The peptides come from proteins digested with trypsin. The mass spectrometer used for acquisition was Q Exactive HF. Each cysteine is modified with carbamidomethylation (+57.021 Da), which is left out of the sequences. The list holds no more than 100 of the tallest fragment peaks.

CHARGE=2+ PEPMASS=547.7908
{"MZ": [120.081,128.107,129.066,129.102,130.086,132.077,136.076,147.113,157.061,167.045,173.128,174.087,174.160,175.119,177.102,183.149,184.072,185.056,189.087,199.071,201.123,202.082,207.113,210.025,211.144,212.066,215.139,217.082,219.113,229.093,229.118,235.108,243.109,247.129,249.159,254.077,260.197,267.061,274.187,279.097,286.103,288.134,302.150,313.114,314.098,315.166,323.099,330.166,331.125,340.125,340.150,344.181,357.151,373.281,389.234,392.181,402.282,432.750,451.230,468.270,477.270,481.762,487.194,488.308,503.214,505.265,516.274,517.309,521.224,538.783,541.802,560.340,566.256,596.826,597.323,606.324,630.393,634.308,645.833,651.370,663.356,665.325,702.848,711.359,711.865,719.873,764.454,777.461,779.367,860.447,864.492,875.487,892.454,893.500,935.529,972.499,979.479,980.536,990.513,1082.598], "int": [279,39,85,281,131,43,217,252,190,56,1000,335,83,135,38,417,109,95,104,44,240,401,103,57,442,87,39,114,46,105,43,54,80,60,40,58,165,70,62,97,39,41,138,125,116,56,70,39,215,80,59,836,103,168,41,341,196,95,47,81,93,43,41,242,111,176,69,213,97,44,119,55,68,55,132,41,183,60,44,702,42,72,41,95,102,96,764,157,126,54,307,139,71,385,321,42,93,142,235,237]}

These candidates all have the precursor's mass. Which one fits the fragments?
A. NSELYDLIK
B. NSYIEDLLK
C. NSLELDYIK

Best fit: A
Matches (b and y ions) = 10 for A, 7 for B and 7 for C.

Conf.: near certain, 99%
Explained peaks: 764.454 y6; 651.370 y5; 202.082 b2; 893.500 y7; 392.181 int LYD; 174.087 a2; 129.102 y1-H2O; 147.113 y1; 488.308 y4; 136.076 imm Y; 331.125 b3; 505.265 int LYDL; 373.281 y3; 260.197 y2; 980.536 y8; 875.487 y7-H2O; 130.086 y1-NH3; 313.114 b3-H2O; 314.098 b3-NH3; 184.072 b2-H2O; 521.224 int ELYD; 185.056 b2-NH3; 538.783 precursor-H2O++; 481.762 y8-H2O++; 330.166 int SEL
Likely co-fragmented peptide: SLNNQFASFIDKVR, 3+, precursor 546.96. Ions: 175.119 y1; 201.123 b2; 274.187 y2; 315.166 b3; 402.282 y3; 517.309 y4; 630.393 y5; 777.461 y6; 864.492 y7; 935.529 y8; 1082.598 y9